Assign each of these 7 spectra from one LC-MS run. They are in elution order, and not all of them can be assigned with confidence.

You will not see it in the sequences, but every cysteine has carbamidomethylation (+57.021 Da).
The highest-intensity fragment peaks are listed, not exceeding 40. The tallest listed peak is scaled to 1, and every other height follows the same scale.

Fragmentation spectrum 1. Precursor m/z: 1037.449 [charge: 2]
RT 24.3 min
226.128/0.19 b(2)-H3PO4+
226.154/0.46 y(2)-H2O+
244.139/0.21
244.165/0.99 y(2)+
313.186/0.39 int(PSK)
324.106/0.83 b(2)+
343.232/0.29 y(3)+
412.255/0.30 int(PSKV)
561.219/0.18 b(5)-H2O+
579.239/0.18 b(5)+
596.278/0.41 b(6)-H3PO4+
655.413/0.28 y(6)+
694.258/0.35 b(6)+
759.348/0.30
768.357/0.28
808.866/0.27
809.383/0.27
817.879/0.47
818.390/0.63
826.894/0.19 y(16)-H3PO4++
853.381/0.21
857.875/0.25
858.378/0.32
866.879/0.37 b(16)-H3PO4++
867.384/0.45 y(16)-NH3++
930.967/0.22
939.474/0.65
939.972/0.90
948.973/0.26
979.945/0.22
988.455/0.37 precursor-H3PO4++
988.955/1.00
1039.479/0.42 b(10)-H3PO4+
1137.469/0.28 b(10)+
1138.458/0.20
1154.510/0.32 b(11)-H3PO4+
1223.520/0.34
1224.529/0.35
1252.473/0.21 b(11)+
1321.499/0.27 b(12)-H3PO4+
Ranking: {"RS[Phospho]PSADQSLDDS[Phospho]PSKVPK": "good"}
Chemical formula: C79H134N24O37P2
Share of listed intensity explained: 51%

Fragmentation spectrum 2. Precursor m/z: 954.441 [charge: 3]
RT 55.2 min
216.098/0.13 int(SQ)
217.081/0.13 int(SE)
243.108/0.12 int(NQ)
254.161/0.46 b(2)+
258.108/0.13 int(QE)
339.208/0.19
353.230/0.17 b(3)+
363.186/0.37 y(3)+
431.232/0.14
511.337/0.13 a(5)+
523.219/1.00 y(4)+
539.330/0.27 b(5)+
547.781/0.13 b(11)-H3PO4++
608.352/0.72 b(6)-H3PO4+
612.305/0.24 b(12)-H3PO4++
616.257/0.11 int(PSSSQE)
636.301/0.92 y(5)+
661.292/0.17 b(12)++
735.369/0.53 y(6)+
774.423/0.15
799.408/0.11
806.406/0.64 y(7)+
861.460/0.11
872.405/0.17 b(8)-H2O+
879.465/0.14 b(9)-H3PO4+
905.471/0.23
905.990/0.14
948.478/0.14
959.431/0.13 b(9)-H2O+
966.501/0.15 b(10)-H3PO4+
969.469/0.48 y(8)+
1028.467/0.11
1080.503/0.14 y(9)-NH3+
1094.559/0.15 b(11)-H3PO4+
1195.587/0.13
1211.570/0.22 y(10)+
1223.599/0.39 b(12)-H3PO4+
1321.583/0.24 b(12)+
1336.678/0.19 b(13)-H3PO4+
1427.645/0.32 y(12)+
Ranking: {"RPVSVS[Phospho]PSSSQEISENQYAVICSEK": "good"}
Chemical formula: C116H190N33O47PS
Share of listed intensity explained: 86%

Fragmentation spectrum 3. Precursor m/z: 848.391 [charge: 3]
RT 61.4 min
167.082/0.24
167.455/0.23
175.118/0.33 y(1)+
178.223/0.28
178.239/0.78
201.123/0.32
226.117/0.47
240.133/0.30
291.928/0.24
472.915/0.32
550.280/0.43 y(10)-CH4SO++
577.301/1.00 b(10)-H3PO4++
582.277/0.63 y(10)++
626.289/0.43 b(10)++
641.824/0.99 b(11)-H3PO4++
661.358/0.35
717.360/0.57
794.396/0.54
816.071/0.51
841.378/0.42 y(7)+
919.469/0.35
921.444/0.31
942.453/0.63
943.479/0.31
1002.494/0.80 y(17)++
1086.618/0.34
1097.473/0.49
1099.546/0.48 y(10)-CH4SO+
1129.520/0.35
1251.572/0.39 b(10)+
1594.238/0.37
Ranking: {"S[Phospho]RSERDVLLDEPPQGLYDAM[Oxidation]R": "tentative", "SRS[Phospho]ERDVLLDEPPQGLYDAM[Oxidation]R": "speculative"}

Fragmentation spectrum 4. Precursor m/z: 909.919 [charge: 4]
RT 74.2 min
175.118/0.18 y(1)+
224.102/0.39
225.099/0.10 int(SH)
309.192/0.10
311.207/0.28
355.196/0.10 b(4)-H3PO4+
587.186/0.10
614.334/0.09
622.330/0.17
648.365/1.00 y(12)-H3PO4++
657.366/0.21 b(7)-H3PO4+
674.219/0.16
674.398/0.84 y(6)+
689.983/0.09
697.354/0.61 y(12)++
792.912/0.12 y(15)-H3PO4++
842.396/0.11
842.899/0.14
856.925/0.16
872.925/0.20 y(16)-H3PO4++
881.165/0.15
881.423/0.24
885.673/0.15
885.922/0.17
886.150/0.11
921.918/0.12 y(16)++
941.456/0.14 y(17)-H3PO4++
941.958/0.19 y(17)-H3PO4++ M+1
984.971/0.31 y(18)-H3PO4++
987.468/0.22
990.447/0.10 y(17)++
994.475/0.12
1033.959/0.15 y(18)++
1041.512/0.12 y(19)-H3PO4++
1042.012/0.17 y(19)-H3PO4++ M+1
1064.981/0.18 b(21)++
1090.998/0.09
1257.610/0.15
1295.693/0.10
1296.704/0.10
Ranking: {"ATS[Phospho]LKSSEAAGSSSLISHCSSDPADRLS[Phospho]PFLAAR": "speculative", "AT[Phospho]SLKSSEAAGSSSLISHCSSDPADRLS[Phospho]PFLAAR": "speculative", "ATSLKSS[Phospho]EAAGSSSLISHCSSDPADRLS[Phospho]PFLAAR": "speculative", "ATSLKS[Phospho]SEAAGSSSLISHCSSDPADRLS[Phospho]PFLAAR": "speculative"}

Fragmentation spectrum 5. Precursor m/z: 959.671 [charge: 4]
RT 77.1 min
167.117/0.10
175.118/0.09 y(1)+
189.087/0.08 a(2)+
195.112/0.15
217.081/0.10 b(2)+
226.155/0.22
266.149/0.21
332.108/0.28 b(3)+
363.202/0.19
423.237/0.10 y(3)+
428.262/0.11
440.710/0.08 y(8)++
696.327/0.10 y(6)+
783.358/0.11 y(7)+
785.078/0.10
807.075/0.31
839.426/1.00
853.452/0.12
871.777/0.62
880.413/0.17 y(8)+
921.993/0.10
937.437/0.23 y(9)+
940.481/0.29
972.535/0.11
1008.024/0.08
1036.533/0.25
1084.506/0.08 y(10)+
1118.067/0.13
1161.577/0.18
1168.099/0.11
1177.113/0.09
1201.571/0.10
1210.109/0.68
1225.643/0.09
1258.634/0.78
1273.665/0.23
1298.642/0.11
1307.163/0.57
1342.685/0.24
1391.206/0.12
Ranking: {"SEDLS[Phospho]SGVPKPPAASILHSHS[Phospho]YSDEFGPSGTDFTR": "speculative", "SEDLS[Phospho]SGVPKPPAASILHSHSYS[Phospho]DEFGPSGTDFTR": "speculative", "SEDLS[Phospho]SGVPKPPAASILHS[Phospho]HSYSDEFGPSGTDFTR": "speculative", "SEDLSS[Phospho]GVPKPPAASILHSHS[Phospho]YSDEFGPSGTDFTR": "speculative"}

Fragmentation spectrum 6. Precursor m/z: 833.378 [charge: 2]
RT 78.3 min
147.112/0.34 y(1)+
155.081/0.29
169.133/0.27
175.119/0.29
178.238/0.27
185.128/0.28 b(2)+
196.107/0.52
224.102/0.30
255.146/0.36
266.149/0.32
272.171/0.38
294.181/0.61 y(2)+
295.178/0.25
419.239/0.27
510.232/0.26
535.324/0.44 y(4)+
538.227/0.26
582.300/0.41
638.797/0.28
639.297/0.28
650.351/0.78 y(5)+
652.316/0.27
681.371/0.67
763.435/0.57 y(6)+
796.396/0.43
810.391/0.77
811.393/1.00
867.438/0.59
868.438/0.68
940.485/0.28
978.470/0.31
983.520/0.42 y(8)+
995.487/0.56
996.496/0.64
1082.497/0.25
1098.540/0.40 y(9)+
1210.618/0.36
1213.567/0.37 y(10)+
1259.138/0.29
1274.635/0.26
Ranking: {"LAS[Phospho]TDDGYIDLQFK": "good", "LAST[Phospho]DDGYIDLQFK": "speculative"}
Chemical formula: C71H109N16O28P
Share of listed intensity explained: 25%

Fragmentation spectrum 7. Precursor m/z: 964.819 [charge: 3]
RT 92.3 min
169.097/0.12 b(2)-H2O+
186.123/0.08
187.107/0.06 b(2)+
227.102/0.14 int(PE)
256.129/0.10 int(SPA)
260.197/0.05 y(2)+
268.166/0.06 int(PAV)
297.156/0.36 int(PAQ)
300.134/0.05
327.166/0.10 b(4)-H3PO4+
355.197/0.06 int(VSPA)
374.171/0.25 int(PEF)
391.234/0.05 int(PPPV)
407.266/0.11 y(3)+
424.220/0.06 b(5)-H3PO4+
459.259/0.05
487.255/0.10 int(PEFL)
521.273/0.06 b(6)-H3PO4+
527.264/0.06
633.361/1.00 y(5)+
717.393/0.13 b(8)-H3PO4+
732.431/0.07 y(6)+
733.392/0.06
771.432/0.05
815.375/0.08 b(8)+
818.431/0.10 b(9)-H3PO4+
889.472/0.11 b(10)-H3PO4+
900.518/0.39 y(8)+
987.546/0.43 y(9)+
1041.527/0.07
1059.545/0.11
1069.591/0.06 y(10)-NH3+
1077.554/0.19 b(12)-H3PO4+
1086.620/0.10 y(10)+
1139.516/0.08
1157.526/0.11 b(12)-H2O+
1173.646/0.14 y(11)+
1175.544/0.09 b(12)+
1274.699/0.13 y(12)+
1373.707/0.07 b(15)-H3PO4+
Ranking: {"VSAS[Phospho]PPPVTASTPAQFTSVSPAVPEFLK": "good", "VS[Phospho]ASPPPVTASTPAQFTSVSPAVPEFLK": "speculative"}
Chemical formula: C129H203N30O43P
Share of listed intensity explained: 89%

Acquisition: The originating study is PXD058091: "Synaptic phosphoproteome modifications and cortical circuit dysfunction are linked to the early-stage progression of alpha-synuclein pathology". Sampled organism(s): Mus musculus. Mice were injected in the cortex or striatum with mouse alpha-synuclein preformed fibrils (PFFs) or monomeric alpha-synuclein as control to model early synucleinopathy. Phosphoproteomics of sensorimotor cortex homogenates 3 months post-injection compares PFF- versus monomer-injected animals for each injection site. The sample: strain: C57; material: sensorimotor cortex homogenate; treatment: alpha-synuclein preformed fibrils; time: 3 months post-injection; extract: phosphopeptide enrichment (PolyMAC). Protein digestion was performed with trypsin. MS2 spectra: HCD, acquired on Orbitrap Fusion Lumos.